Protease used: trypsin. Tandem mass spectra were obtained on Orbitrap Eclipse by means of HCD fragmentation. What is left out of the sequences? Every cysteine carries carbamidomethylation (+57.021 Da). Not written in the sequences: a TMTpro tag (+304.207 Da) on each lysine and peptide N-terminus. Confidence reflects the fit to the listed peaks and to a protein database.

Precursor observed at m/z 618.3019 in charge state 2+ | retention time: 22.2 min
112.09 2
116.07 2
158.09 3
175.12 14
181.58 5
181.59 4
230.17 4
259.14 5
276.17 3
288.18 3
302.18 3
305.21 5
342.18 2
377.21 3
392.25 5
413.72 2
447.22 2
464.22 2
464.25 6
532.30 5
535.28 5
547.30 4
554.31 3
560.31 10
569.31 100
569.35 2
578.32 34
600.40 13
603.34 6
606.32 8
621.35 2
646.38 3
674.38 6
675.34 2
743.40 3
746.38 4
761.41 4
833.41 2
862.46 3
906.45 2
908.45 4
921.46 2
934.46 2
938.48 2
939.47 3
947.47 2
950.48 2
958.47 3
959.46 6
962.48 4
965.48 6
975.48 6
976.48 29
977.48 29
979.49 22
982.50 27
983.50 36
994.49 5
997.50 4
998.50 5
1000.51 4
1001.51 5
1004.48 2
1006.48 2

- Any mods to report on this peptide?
  Yes, it has phosphorylation on S3.

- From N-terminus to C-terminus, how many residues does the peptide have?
  9 residues in total.

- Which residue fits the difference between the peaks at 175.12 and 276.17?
  The observed gap, 101.05, agrees with the residue mass of threonine (T), 101.05.

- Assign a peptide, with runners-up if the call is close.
  SAS(ph)AASTTR
Estimated confidence: confident
Other possibilities: nothing close

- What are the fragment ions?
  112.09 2 imm(R-NH3)
116.07 2 n/a
158.09 3 y1-NH3
175.12 14 y1
181.58 5 n/a
181.59 4 n/a
230.17 4 n/a
259.14 5 y2-NH3
276.17 3 y2
288.18 3 n/a
302.18 3 n/a
305.21 5 whole tag
342.18 2 n/a
377.21 3 y3
392.25 5 b1
413.72 2 n/a
447.22 2 y4-NH3
464.22 2 n/a
464.25 6 y4
532.30 5 b3-H3PO4
535.28 5 y5
547.30 4 n/a
554.31 3 n/a
560.31 10 n/a
569.31 100 parent-H3PO4^2
569.35 2 n/a
578.32 34 n/a
600.40 13 n/a
603.34 6 b4-H3PO4
606.32 8 y6
621.35 2 n/a
646.38 3 n/a
674.38 6 b5-H3PO4
675.34 2 y7-H3PO4
743.40 3 n/a
746.38 4 y8-H3PO4
761.41 4 b6-H3PO4
833.41 2 n/a
862.46 3 b7-H3PO4
906.45 2 n/a
908.45 4 n/a
921.46 2 n/a
934.46 2 n/a
938.48 2 n/a
939.47 3 n/a
947.47 2 n/a
950.48 2 n/a
958.47 3 n/a
959.46 6 n/a
962.48 4 n/a
965.48 6 n/a
975.48 6 n/a
976.48 29 n/a
977.48 29 n/a
979.49 22 n/a
982.50 27 n/a
983.50 36 n/a
994.49 5 n/a
997.50 4 n/a
998.50 5 n/a
1000.51 4 n/a
1001.51 5 n/a
1004.48 2 n/a
1006.48 2 n/a

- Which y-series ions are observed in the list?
  y1, y2, y3, y4, y5 and y6.

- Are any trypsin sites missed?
  None present.

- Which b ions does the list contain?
  b1.